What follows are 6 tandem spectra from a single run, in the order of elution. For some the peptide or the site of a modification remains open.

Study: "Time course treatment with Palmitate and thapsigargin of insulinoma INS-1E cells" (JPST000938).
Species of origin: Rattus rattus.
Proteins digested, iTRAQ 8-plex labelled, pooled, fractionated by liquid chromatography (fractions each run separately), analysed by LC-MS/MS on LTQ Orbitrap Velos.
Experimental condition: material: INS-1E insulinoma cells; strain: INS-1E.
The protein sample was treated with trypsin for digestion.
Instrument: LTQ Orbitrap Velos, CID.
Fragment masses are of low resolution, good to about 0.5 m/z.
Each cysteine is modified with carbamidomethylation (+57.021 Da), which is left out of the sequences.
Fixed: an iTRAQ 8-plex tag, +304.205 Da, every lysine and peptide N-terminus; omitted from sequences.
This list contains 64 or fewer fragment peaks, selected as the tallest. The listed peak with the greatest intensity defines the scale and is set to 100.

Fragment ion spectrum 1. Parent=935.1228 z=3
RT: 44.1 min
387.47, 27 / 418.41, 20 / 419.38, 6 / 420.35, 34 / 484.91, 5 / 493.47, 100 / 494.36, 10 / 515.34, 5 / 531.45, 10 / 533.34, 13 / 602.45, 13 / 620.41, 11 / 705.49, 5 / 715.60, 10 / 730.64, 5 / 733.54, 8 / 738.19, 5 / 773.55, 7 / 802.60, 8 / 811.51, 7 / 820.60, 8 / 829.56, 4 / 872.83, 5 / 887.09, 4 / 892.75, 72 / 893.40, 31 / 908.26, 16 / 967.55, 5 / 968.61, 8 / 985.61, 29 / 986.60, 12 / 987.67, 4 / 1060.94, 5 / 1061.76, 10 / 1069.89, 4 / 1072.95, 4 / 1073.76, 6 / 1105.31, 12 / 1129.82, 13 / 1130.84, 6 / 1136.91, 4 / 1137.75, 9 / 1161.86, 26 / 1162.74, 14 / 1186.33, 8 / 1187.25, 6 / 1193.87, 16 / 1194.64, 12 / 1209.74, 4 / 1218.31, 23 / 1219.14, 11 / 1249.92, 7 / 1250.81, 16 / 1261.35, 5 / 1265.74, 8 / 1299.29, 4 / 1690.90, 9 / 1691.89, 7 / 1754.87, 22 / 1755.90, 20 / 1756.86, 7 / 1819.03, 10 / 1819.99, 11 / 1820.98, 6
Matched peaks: 515.34 [y4], 773.55 [y6], 387.47 [y6++], 985.61 [y8], 493.47 [y8++], 892.75 [y14++], 1193.87 [y20++], 418.41 [b1], 531.45 [b2], 602.45 [b3], 730.64 [b4], 1249.92 [b9], 1819.03 [b13], 967.55 [y8-H2O], 968.61 [y8-NH3], 419.38 [b1 isotope], 986.60 [y8 isotope], 1819.99 [b13 isotope]
Leading candidate: ILAQMTGTEYM(diox)QDPDEEALRR, probability 20%; else ILAQM(diox)TGTEYMQDPDEEALRR, probability 15%
The fragments leave the site open.

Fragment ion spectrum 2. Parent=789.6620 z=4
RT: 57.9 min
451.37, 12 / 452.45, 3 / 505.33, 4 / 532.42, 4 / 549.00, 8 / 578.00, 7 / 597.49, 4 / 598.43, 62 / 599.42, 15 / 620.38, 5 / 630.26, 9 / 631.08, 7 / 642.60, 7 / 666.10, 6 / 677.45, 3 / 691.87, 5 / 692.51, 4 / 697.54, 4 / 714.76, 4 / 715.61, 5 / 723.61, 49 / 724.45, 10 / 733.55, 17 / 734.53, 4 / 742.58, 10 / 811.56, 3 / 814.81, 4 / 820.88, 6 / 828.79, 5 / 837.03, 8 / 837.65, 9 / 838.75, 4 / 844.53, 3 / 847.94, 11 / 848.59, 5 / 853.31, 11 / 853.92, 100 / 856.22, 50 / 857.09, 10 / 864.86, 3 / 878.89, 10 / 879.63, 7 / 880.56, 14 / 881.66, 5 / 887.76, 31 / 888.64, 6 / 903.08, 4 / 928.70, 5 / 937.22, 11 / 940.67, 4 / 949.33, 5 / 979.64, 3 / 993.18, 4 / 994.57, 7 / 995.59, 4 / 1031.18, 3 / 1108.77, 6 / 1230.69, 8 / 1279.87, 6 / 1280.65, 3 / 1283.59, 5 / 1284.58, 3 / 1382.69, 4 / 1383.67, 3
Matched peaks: 451.37 [y1], 598.43 [y2], 697.54 [y3], 811.56 [y4], 940.67 [y5], 549.00 [y6++], 630.26 [y7++], 723.61 [y9++], 837.03 [y11++], 887.76 [y12++], 937.22 [y13++], 505.33 [b2], 620.38 [b3], 880.56 [b5], 994.57 [b6], 1283.59 [b8], 1382.69 [b9], 742.58 [b10++], 856.22 [b12++], 1108.77 [b16++], 1279.87 [b19++], 733.55 [b4 or b10-H2O++], 452.45 [y1 isotope], 599.42 [y2 isotope], 881.66 [b5 isotope], 995.59 [b6 isotope], 1284.58 [b8 isotope], 1383.67 [b9 isotope]
Leading candidate: SLDLFNCEVTNLN(deam)AYRENVFK, probability 75%; else SLDLFNCEVTN(deam)LNAYRENVFK, probability 15%
The fragments leave the site open.

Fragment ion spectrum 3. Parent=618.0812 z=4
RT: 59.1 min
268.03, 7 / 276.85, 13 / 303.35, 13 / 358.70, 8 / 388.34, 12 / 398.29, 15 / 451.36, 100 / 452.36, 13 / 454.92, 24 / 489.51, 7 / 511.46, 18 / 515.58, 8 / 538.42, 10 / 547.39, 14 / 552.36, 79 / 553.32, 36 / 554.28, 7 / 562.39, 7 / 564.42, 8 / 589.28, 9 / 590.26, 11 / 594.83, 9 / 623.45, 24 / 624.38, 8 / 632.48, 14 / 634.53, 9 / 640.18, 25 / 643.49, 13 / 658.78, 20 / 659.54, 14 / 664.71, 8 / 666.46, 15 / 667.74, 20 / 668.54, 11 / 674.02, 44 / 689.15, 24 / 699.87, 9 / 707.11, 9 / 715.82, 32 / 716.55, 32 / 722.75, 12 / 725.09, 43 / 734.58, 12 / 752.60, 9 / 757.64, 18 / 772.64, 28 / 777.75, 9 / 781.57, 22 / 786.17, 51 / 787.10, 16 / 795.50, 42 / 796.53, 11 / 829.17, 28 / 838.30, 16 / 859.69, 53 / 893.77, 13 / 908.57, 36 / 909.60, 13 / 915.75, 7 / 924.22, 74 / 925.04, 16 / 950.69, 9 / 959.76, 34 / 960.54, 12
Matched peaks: 451.36 [y1], 552.36 [y2], 276.85 [y2++], 623.45 [y3], 752.60 [y4], 547.39 [y7++], 725.09 [y10++], 781.57 [y11++], 838.30 [y12++], 666.46 [b3], 795.50 [b4], 908.57 [b5], 632.48 [b8++], 689.15 [b9++], 757.64 [b10++], 786.17 [b11++], 859.69 [b12++], 924.22 [b13++], 959.76 [b14++], 452.36 [y1 isotope], 624.38 [y3 isotope], 796.53 [b4 isotope], 909.60 [b5 isotope]
Leading candidate: TM(ox)LELLNQLDGFEATK with a sodium ion in place of a proton (+21.982 Da) (unlocalised), probability 90%

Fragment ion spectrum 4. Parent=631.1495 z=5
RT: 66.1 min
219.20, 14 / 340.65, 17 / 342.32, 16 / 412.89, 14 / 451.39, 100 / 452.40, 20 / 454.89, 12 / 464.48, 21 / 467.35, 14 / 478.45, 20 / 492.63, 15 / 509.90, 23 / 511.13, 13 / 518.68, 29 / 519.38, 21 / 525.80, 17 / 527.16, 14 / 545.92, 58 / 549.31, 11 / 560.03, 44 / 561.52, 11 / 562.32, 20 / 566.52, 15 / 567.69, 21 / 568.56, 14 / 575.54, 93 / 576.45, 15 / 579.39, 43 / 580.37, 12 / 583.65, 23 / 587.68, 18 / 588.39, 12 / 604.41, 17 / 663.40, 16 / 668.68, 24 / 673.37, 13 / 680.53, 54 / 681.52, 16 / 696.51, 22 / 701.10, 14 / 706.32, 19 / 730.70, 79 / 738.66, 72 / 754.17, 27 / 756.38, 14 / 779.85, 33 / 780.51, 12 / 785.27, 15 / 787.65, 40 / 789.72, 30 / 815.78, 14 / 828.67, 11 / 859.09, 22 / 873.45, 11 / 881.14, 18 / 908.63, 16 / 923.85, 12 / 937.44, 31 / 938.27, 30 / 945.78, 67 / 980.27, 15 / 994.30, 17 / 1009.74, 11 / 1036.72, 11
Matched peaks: 451.39 [y1], 579.39 [y2], 680.53 [y3], 908.63 [y5], 1036.72 [y6], 575.54 [y7++], 696.51 [y9++], 754.17 [y10++], 789.72 [y11++], 478.45 [b3++], 560.03 [b4++], 738.66 [b7++], 881.14 [b10++], 945.78 [b11++], 780.51 [a2 or y11-H2O++], 452.40 [y1 isotope], 580.37 [y2 isotope], 681.52 [y3 isotope]
Leading candidate: AKFYP(ox)EDVADELIQDITQK, probability 55%

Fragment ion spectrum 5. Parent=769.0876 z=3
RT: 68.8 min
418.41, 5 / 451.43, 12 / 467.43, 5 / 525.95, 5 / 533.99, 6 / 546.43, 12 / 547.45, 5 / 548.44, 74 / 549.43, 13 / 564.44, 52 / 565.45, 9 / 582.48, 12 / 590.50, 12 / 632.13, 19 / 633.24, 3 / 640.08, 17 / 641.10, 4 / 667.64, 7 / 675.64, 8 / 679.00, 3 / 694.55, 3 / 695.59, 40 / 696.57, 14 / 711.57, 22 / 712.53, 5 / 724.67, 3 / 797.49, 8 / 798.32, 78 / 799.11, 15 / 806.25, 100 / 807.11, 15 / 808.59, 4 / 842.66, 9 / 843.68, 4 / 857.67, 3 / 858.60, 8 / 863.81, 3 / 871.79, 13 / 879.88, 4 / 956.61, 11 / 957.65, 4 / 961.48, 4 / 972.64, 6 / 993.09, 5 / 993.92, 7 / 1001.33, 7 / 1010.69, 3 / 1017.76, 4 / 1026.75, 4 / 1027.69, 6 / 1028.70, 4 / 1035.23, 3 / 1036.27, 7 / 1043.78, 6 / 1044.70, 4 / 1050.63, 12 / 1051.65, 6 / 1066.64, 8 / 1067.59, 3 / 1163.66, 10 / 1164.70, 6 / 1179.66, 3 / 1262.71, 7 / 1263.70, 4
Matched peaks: 451.43 [y1], 564.44 [y2], 711.57 [y3], 858.60 [y4], 972.64 [y5], 1043.78 [y6], 418.41 [b1], 1050.63 [b7], 525.95 [b7++], 1163.66 [b8], 582.48 [b8++], 1262.71 [b9], 632.13 [b9++], 667.64 [b10++], 798.32 [b12++], 871.79 [b13++], 546.43 [y2-H2O], 565.45 [y2 isotope], 712.53 [y3 isotope], 1044.70 [y6 isotope], 1051.65 [b7 isotope], 1164.70 [b8 isotope], 1263.70 [b9 isotope]
Leading candidate: ITSEAEDLVANFFP(ox)K, probability 75%

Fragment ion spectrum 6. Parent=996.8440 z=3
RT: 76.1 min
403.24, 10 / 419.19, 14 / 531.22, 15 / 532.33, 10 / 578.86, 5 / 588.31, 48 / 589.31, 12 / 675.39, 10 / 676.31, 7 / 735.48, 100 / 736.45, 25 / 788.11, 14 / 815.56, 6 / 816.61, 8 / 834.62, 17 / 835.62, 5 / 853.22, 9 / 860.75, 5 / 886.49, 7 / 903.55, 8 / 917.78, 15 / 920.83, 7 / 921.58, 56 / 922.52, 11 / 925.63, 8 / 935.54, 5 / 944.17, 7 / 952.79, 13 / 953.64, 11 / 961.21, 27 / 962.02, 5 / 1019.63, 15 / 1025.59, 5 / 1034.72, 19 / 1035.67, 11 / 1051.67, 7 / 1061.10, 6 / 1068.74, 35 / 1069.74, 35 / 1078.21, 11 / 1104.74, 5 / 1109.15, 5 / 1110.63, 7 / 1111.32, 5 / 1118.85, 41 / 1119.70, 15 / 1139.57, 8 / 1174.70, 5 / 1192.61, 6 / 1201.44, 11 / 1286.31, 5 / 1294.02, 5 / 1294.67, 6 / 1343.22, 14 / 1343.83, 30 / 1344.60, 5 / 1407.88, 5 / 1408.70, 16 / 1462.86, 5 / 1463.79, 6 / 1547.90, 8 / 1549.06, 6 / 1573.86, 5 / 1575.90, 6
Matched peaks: none made
Leading candidate: no reliable match